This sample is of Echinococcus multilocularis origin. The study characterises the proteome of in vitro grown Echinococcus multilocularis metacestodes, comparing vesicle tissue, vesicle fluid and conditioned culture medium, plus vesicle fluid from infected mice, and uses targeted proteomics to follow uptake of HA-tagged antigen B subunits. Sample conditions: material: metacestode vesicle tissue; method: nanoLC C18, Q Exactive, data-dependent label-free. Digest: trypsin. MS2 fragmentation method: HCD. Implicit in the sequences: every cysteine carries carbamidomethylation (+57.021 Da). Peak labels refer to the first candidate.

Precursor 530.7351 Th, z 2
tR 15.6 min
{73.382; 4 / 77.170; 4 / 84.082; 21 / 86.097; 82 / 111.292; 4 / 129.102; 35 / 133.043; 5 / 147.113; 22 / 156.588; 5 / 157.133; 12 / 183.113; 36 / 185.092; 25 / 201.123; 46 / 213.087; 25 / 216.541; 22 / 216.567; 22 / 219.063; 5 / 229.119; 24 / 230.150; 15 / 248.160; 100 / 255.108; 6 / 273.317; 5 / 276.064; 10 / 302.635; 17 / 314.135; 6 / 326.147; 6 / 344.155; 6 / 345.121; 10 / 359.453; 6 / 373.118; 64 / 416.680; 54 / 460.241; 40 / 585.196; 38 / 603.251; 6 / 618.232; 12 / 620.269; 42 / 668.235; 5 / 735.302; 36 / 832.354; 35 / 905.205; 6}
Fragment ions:
  84.082 immonium K-NH3
  86.097 immonium L/I
  129.102 y1-H2O
  133.043 immonium C(cam)
  147.113 y1
  185.092 internal DP-CO
  201.123 a2
  213.087 internal DP
  229.119 b2
  230.150 y2-H2O
  248.160 y2
  276.064 internal DC
  314.135 internal PDT
  373.118 internal PDC
  416.680 y7(2+)
  460.241 y4
  585.196 internal PDCPD
  603.251 y5-NH3
  620.269 y5
  735.302 y6
  832.354 y7
Leading candidate: LDPDCPDTK - confident, 99%
PTMs: only the fixed ones
Chemical formula: C43H69N11O18S
Cleavages seen: 6 of 8
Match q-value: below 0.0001
From protein: Eukaryotic translation elongation factor 1 (EmuJ_000113800, A0A087VYS3)
Residues: 387-395
Taxon: Echinococcus multilocularis
Residues the ladder does not order: L1-D2, P6-D7